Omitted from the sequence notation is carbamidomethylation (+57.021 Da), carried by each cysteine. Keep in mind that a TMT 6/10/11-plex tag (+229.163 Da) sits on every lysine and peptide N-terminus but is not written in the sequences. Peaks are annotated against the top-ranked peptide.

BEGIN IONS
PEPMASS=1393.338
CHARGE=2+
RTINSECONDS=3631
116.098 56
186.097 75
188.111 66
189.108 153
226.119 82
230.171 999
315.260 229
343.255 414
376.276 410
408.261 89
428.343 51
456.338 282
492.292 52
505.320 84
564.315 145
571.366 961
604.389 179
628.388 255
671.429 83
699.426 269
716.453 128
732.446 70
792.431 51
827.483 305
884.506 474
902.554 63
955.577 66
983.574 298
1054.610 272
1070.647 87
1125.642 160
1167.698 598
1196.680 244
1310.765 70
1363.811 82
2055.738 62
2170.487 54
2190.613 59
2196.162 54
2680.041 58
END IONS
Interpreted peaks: [(376.276, "y1"), (505.320, "y2"), (604.389, "y3"), (732.446, "y4"), (902.554, "y6"), (1070.647, "y8"), (1167.698, "y9"), (1363.811, "y11"), (343.255, "b1"), (456.338, "b2"), (571.366, "b3"), (628.388, "b4"), (699.426, "b5"), (827.483, "b6"), (884.506, "b7"), (983.574, "b8"), (1054.610, "b9"), (1125.642, "b10"), (1196.680, "b11"), (955.577, "y7-H2O"), (315.260, "a1"), (428.343, "a2"), (671.429, "a5"), (226.119, "int. PAG"), (564.315, "int. PPAGLQ"), (230.171, "intact tag")]
Best hit: LLDGAQGVAAALLPVPPAGLQVEK (prob. 99%)
Intensity explained: 87%
Cleavages seen: 19 of 23
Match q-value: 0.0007
Protein match: Transforming, acidic coiled-coil containing protein 2 (Tacc2, E9Q8T1)
Position in protein: 1394-1417
Observed mass: 2784.661 Da

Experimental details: Biological source: Mus musculus. Experimental condition: strain: C57BL/6 background; material: tibialis anterior muscle; health: mixed: healthy and Duchenne muscular dystrophy models; time: 80 weeks of age; multiplexed genotypes: wild type, mdx, mdx52 (3 mice each); fraction: IEF fraction 41. Protease used: trypsin. Fragmentation was carried out by HCD, with Q Exactive as the instrument.